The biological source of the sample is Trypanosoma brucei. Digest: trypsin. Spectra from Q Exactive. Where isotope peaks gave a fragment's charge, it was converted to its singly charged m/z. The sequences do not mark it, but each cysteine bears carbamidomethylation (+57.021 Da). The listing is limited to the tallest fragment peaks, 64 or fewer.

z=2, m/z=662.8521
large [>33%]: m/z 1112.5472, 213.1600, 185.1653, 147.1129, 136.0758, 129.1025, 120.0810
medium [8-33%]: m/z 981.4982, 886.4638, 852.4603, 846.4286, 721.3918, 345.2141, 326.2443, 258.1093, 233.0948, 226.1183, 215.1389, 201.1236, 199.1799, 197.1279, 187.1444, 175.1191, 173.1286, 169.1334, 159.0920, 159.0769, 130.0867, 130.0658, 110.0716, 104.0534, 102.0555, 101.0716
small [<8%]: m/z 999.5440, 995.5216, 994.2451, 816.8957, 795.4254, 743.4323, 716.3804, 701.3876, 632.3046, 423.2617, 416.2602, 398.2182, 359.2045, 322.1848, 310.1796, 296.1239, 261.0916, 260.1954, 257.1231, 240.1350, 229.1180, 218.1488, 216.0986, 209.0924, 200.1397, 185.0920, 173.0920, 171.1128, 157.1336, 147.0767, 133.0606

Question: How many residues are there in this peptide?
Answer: 12 residues in total.

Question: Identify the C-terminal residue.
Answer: K, that is, lysine.

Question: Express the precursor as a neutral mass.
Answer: 1323.690 Da, calculated as (m/z − 1.00728) × 2.

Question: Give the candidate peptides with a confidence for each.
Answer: IVMEGGPFALYK
Reliability: 0.99

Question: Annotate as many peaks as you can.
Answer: 102.0555: Imm-E, 104.0534: Imm-M, 120.0810: Imm-F, 129.1025: y1-18, 130.0867: y1-17, 136.0758: Imm-Y, 147.1129: y1, 185.1653: a2, 213.1600: b2, 233.0948: int ME-28, 261.0916: int ME, 310.1796: y2, 398.2182: y7(2+), 423.2617: y3, 721.3918: y6-17, 795.4254: y7, 852.4603: y8, 981.4982: y9, 1112.5472: y10

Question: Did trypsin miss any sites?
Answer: Missed sites: 0.

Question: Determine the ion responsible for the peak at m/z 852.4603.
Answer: The m/z 852.4603 peak is y8, meaning the last 8 residues (GGPFALYK), charge 1+.

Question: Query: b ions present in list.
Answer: b2.